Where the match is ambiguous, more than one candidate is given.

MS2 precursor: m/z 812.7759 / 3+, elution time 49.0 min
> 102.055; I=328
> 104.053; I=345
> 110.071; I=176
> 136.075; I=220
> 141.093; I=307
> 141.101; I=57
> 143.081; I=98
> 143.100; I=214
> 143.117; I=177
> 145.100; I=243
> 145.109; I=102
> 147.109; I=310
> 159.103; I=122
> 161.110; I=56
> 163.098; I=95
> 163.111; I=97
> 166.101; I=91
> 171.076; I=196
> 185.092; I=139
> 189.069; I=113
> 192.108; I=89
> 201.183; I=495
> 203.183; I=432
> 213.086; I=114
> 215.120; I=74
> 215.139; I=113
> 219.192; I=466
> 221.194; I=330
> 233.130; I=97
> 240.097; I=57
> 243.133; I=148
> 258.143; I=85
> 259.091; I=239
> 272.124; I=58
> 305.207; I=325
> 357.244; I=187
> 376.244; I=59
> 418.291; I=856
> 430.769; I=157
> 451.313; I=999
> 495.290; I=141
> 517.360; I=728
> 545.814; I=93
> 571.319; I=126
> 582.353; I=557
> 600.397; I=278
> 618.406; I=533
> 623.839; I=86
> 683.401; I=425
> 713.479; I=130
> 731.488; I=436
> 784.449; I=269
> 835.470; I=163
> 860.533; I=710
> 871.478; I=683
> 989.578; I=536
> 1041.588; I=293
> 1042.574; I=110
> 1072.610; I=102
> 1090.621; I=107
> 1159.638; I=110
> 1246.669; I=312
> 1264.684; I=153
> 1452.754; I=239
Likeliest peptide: (itraq8)-LVTLEETSSMGISTTMK(itraq8)
Chance of being right: 0.99
Chemical formula: C90[13C]14H182N24[15N]2O35S2
Bonds covered: 15 of 16
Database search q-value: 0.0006
Stretches of unproven order: none
Peak annotations:
> 102.055; I=328 imm E
> 104.053; I=345 imm M
> 110.071; I=176 ?
> 136.075; I=220 ?
> 141.093; I=307 ?
> 141.101; I=57 ?
> 143.081; I=98 ?
> 143.100; I=214 ?
> 143.117; I=177 ?
> 145.100; I=243 ?
> 145.109; I=102 ?
> 147.109; I=310 ?
> 159.103; I=122 ?
> 161.110; I=56 ?
> 163.098; I=95 ?
> 163.111; I=97 ?
> 166.101; I=91 ?
> 171.076; I=196 ?
> 185.092; I=139 ?
> 189.069; I=113 int(MG)
> 192.108; I=89 ?
> 201.183; I=495 ?
> 203.183; I=432 ?
> 213.086; I=114 ?
> 215.120; I=74 ?
> 215.139; I=113 int(TL)
> 219.192; I=466 ?
> 221.194; I=330 ?
> 233.130; I=97 ?
> 240.097; I=57 ?
> 243.133; I=148 int(LE)
> 258.143; I=85 int(GIS)
> 259.091; I=239 int(EE)
> 272.124; I=58 ?
> 305.207; I=325 cleaved tag
> 357.244; I=187 ?
> 376.244; I=59 ?
> 418.291; I=856 b1
> 430.769; I=157 ?
> 451.313; I=999 y1
> 495.290; I=141 ?
> 517.360; I=728 b2
> 545.814; I=93 ?
> 571.319; I=126 ?
> 582.353; I=557 y2
> 600.397; I=278 b3-H2O
> 618.406; I=533 b3
> 623.839; I=86 ?
> 683.401; I=425 y3
> 713.479; I=130 b4-H2O
> 731.488; I=436 b4
> 784.449; I=269 y4
> 835.470; I=163 ?
> 860.533; I=710 b5
> 871.478; I=683 y5
> 989.578; I=536 b6
> 1041.588; I=293 y7
> 1042.574; I=110 ?
> 1072.610; I=102 b7-H2O
> 1090.621; I=107 b7
> 1159.638; I=110 b8-H2O
> 1246.669; I=312 b9-H2O
> 1264.684; I=153 b9
> 1452.754; I=239 b11

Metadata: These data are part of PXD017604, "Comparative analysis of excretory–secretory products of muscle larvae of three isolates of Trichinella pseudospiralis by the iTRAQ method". Sample species: Trichinella pseudospiralis. The sample: material: excretory-secretory products of muscle larvae; time: muscle larva stage; isolates mixed: USA, Australia, Russia (2 channels each). Digestion: trypsin. Instrument = Q Exactive.